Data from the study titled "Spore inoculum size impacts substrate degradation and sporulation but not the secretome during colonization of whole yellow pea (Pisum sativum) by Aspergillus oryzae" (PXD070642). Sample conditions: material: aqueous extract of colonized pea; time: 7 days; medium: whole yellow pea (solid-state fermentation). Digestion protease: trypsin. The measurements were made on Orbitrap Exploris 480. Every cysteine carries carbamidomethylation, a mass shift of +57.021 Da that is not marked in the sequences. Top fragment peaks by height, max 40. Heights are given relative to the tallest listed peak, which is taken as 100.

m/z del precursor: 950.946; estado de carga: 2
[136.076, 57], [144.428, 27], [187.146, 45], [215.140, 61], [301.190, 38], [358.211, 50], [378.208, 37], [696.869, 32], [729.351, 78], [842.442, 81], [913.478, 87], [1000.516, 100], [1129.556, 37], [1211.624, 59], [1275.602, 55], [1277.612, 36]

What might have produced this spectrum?
TLYTM[Oxidation]M[Oxidation]QSALNQEGGPK, probability 99%

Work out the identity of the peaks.
136.076 = immonium Y, 187.146 = a(2)+, 215.140 = b(2)+, 301.190 = y(3)+, 358.211 = y(4)+, 378.208 = b(3)+, 729.351 = y(7)+, 842.442 = y(8)+, 913.478 = y(9)+, 1000.516 = y(10)+, 1275.602 = y(12)+